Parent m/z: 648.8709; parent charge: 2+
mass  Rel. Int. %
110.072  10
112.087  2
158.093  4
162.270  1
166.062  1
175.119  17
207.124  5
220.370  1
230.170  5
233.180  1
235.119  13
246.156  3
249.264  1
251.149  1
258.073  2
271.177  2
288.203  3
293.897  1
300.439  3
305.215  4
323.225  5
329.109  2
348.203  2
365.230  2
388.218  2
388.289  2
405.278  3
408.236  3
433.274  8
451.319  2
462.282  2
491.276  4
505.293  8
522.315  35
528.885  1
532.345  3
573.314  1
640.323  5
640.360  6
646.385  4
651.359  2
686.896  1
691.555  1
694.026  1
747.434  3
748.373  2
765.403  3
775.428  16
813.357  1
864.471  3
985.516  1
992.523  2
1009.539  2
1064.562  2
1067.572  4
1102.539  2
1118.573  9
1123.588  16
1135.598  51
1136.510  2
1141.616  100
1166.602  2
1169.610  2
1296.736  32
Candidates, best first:
- [+304.2071]-QVNEPHIR (confident)
Modifications: a TMTpro tag on the N-terminus
Chemical formula: C50[13C]7H94N16[15N]2O16
Precursor error: +0.1 ppm
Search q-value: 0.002
Protein: Collagen alpha-1(VI) chain (COL6A1, P12109)
Species: Homo sapiens
Precursor neutral mass: 1295.727 Da
Annotated peaks: y4 522.315 | prec 1296.736 | y1 175.119 | b4 775.428 | imm(H) 110.072 | y4-NH3 505.293 | b1 433.274 | prec-NH3^2+ 640.360 | b3 646.385 | y1-NH3 158.093 | whole tag 305.215 | y7 864.471 | a4 747.434 | y2 288.203 | b2 532.345 | a1 405.278 | y3-NH3 408.236 | y6 765.403 | y6-NH3 748.373 | b6 1009.539 | internal PHI 348.203 | imm(R-NH3) 112.087 | y5 651.359 | y2-NH3 271.177

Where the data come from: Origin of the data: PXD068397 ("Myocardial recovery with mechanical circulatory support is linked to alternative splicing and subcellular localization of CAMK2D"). Sample from Homo sapiens. Digestion: trypsin. Recorded on Q Exactive HF-X. The peak lists were processed by MaxQuant, which moves fragments of known charge to their 1+ m/z.